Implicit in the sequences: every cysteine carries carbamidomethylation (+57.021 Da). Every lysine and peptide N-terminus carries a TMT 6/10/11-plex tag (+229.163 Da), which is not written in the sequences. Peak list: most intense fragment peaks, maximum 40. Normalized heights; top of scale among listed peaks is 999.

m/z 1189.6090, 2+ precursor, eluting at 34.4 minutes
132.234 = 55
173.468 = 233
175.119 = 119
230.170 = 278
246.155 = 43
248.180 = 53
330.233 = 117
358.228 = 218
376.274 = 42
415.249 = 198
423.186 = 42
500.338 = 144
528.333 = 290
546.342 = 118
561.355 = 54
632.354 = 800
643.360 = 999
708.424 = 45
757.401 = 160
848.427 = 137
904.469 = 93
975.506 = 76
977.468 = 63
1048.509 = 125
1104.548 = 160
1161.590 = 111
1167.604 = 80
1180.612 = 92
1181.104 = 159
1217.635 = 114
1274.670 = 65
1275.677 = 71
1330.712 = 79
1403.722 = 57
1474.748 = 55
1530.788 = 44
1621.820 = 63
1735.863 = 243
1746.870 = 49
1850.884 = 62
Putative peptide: QGLN(+0.98)NFAEILAETDGVMVAR (0.99)
Mods: deamidation on N4
Elemental formula: C100[13C]4H169N26[15N]O34S
Calculated mass: 2377.2151 Da
Precursor error: -4.9 ppm
Explained intensity: 88%
Bonds covered: 15 of 19
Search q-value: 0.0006
Precursor neutral mass: 2377.203 Da
Fragment ions: 175.119 [y1+], 230.170 [tag ion], 246.155 [y2+], 330.233 [a1+], 358.228 [b1+], 415.249 [b2+], 500.338 [a3+], 528.333 [b3+], 632.354 [y6+], 643.360 [b4+], 757.401 [b5+], 848.427 [y8+], 904.469 [b6+], 975.506 [b7+], 977.468 [y9+], 1048.509 [y10+], 1104.548 [b8+], 1161.590 [y11+], 1180.612 [precursor-H2O++], 1181.104 [precursor-NH3++], 1217.635 [b9+], 1274.670 [y12+], 1275.677 [y12+ iso1], 1330.712 [b10+], 1403.722 [y13+], 1474.748 [y14+], 1530.788 [b12+], 1621.820 [y15+], 1735.863 [y16+], 1746.870 [b14+], 1850.884 [y17+]

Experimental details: The sample originates from Thermochaetoides thermophila. Experimental condition: strain: CGMCC 3.17990; material: mycelium; medium: CCM medium; time: 3 days growth; temperature: 30, 50 and 55 °C mixed in one TMT set; fraction: 13. Protein digestion was performed with trypsin. Mass spectrometer Q Exactive Plus, fragmentation HCD.